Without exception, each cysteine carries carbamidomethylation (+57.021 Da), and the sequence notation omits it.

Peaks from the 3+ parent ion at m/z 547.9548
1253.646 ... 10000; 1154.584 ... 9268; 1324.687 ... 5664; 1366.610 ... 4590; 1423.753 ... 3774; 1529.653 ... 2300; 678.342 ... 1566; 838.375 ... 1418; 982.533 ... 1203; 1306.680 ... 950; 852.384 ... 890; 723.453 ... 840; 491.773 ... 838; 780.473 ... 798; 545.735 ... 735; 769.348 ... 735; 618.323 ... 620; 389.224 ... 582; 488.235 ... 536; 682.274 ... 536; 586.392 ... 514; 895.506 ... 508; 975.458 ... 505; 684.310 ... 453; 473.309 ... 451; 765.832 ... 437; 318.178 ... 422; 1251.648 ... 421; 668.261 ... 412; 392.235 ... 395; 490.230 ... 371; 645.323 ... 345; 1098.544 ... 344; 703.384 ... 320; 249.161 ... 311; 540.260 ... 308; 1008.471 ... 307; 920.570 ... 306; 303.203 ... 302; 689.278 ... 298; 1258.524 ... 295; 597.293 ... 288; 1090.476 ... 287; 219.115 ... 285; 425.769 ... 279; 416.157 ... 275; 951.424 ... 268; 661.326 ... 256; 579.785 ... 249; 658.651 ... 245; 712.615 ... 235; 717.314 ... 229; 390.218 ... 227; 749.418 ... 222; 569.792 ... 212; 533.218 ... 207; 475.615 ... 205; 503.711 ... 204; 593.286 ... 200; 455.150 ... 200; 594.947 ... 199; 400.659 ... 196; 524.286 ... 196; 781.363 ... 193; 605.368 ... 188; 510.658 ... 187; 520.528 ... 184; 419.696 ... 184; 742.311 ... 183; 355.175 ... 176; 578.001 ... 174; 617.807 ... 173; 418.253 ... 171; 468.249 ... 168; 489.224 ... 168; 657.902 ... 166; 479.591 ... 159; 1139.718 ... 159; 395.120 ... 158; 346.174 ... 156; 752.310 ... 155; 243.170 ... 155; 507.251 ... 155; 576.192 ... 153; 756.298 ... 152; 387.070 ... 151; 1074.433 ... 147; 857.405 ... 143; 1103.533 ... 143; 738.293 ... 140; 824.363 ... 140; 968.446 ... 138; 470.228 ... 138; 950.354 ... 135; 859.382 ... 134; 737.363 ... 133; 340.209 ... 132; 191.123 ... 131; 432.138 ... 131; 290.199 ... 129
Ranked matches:
#1 AFVAVGDSN(+0.98)GHIGLGVK	90%
Calculated monoisotopic mass: 1640.8522 Da
Matched intensity: 56%
Bonds covered: 11 of 16
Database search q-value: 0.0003
Neutral mass: 1640.843 Da
Marked peaks: 219.115 -> b2 | 303.203 -> y3 | 318.178 -> b3 | 389.224 -> b4 | 473.309 -> y5 | 491.773 -> y10++ | 586.392 -> y6 | 618.323 -> y13-H2O++ | 661.326 -> b14-H2O++ | 703.384 -> y15-H2O++ | 723.453 -> y7 | 780.473 -> y8 | 895.506 -> y9 | 982.533 -> y10 | 1154.584 -> y12 | 1253.646 -> y13 | 1306.680 -> y14-H2O | 1324.687 -> y14 | 1423.753 -> y15

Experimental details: The material is from Phytophthora nicotianae. Experimental condition: material: zoospore flagella membrane fraction; time: zoospore stage; medium: V8 liquid medium, then 2% water agar for 7 days, zoospores released in water; extract: membrane-enriched (Mem-PER), SDS-PAGE gel band in-gel tryptic digest. The digestion used trypsin. For these measurements the instrument was timsTOF Pro.